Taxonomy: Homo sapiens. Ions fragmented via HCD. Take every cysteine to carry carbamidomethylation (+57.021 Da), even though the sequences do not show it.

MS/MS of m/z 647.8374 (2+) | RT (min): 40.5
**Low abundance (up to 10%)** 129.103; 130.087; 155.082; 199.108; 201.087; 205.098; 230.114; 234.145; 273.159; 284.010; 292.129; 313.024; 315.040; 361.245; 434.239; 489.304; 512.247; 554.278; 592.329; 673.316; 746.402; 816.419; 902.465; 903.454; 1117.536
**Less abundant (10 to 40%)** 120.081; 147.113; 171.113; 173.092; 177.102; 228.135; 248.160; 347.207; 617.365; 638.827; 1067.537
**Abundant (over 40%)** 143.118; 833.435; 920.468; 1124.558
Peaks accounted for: 147.113 (y1); 248.160 (y2); 361.245 (y3); 489.304 (y4); 617.365 (y5); 746.402 (y6); 833.435 (y7); 920.468 (y8); 1067.537 (y9); 1124.558 (y10); 171.113 (b2); 228.135 (b3); 129.103 (y1-H2O); 130.087 (y1-NH3); 902.465 (y8-H2O); 143.118 (a2); 638.827 (precursor-H2O++); 177.102 (int. GF-CO); 205.098 (int. GF); 292.129 (int. GFS); 120.081 (imm. F)
Assignment: GLGFSSEQQLTK (confidence 0.99)
PTMs: none
Elemental formula: C56H91N15O20
Error: +2.9 ppm
Explained intensity: 79%
Bond coverage: 10 of 11
Protein: Homer protein homolog 2 (HOMER2, Q9NSB8)
Precursor neutral mass: 1293.660 Da